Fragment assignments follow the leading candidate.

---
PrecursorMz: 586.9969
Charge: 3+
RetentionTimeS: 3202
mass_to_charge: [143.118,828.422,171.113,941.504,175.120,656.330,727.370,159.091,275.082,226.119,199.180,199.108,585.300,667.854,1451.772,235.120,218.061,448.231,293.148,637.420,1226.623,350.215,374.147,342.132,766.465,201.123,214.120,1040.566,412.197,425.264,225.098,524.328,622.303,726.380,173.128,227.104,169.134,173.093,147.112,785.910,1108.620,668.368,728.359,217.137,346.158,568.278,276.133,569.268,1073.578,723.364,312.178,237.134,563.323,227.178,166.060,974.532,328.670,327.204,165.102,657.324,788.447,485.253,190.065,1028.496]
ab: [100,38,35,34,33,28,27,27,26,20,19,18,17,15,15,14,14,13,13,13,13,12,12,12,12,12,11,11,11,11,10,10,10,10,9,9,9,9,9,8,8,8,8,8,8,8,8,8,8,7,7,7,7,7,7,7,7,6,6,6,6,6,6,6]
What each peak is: [(175.12, "y1"), (312.18, "y2"), (425.26, "y3"), (524.33, "y4"), (637.42, "y5"), (766.47, "y6"), (1108.62, "y9"), (667.85, "y11^2"), (227.18, "b2"), (199.18, "a2")]
Suggested sequence: LLPTPEDNLEIVLHR
P(correct): 99%
Alternatives: nothing close
Chemical formula: C79H131N21O24 | Cleavages seen: 9 of 14 | Protein match: Glycodelin (PAEP, P09466) | Position in protein: 64-78 | Organism: Homo sapiens | Observed mass: 1757.969 Da | Peptide ends: one end was not made by the enzyme | Residues whose order the peaks leave open: P3-T4, P5-E6, D7-L9

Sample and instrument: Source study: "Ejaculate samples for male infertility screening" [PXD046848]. This one is from Homo sapiens. The study compares the proteome of whole ejaculate with the proteomes of seminal plasma and spermatozoa separated from the same ejaculate. The aim is to judge whether ejaculate can serve as a simple specimen for protein markers of male fertility. Semen came from three healthy normozoospermic fertile donors; each fraction was measured by label-free shotgun proteomics with technical replicate injections. Recorded for this sample: material: seminal plasma; clinical group: healthy normozoospermic fertile. Cleavage enzyme: trypsin. Analysis was carried out on Q Exactive HF.